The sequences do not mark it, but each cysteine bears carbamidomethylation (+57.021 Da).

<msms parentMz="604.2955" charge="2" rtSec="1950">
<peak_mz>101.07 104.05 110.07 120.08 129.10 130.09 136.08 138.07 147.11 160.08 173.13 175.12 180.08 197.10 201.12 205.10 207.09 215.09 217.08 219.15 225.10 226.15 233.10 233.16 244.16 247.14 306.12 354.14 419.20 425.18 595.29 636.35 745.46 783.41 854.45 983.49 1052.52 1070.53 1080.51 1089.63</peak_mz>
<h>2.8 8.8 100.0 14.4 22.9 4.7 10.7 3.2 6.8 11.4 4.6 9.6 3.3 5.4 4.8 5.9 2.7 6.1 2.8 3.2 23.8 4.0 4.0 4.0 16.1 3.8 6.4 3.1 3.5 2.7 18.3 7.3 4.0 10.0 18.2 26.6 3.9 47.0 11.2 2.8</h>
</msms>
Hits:
  HSEAFSINFR: 99%
Molecular formula: C54H78N16O16
Calculated monoisotopic mass: 1206.5782 Da
Intensity explained: 68%
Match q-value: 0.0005
Protein: Alpha-1-antiproteinase (SERPINA1, P34955)
Species: Bos taurus
Precursor neutral mass: 1206.576 Da
Specificity: one end was not made by the enzyme
What each peak is:
110.07 immonium H
1070.53 y9+
983.49 y8+
225.10 b2+
595.29 prec-H2O++
854.45 y7+
120.08 immonium F
783.41 y6+
175.12 y1+
636.35 y5+
197.10 a2+
201.12 SI internal
173.13 SI-CO internal
1052.52 y9-H2O+
419.20 y3-NH3+
354.14 b3+
217.08 SE internal
425.18 b4+
207.09 b2-H2O+

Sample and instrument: Species listed for the study: Homo sapiens and Mycobacterium tuberculosis H37Rv. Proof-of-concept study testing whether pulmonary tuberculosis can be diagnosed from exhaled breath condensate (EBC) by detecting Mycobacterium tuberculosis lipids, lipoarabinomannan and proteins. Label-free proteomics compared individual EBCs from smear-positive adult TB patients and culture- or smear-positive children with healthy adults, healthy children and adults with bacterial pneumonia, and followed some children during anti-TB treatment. Sample details: material: exhaled breath condensate; extract: total protein, trypsin digest. Protease for the digest: trypsin. These spectra were measured on Q Exactive HF-X.